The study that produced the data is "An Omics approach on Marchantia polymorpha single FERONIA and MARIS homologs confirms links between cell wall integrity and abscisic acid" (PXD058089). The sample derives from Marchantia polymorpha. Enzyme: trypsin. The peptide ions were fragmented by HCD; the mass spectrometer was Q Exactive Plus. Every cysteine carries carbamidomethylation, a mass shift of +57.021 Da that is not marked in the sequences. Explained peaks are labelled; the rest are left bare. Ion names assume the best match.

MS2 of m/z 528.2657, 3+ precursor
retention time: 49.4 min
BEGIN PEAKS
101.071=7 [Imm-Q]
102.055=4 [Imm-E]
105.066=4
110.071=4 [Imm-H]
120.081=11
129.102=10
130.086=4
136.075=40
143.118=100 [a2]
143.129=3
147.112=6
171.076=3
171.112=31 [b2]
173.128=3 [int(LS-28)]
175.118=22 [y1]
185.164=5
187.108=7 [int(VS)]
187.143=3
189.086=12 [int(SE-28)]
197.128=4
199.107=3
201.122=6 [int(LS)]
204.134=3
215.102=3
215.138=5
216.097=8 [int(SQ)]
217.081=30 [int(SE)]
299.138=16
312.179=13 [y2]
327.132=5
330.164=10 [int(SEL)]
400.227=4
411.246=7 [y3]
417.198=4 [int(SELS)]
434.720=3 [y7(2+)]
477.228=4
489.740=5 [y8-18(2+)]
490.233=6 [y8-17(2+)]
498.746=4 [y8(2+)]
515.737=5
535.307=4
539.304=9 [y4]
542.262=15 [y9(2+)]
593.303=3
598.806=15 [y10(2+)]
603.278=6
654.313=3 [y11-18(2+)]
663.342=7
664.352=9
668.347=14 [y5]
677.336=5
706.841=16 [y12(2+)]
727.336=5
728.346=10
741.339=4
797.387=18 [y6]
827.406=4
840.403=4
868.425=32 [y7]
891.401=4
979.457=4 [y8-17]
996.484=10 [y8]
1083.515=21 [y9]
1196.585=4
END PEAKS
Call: AVSELSQAEEQVHR
Certainty: 99%
Elemental formula: C65H107N21O25; Precursor mass error: +0.4 ppm; Explained intensity: 68%; Backbone bonds with an ion: 11 of 13; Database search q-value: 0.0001; Source protein: DUF220 domain-containing protein (AXG93_3661s1430, A0A176VJI2); Protein positions: 305-318; Measured neutral mass: 1581.775 Da; Stretches of unproven order: A1-V2, S3-E4